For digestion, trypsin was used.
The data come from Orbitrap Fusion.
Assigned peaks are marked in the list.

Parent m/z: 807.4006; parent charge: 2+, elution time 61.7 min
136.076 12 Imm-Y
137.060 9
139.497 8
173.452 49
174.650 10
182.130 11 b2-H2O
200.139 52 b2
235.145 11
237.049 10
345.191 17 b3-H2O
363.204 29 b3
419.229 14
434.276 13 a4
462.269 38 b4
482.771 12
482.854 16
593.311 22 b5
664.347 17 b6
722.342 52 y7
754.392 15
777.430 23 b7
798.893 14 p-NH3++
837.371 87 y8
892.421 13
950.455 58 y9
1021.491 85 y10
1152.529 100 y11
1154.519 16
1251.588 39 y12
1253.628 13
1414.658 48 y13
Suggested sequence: AKYVMALDSGTTSNR
How sure: 99%
Lower-ranked matches: -
Molecular formula: C67H112N20O24S | Calculated monoisotopic mass: 1612.7879 Da | Mass error: -0.8 ppm | Order not shown by the fragments: A1-K2, S9-R15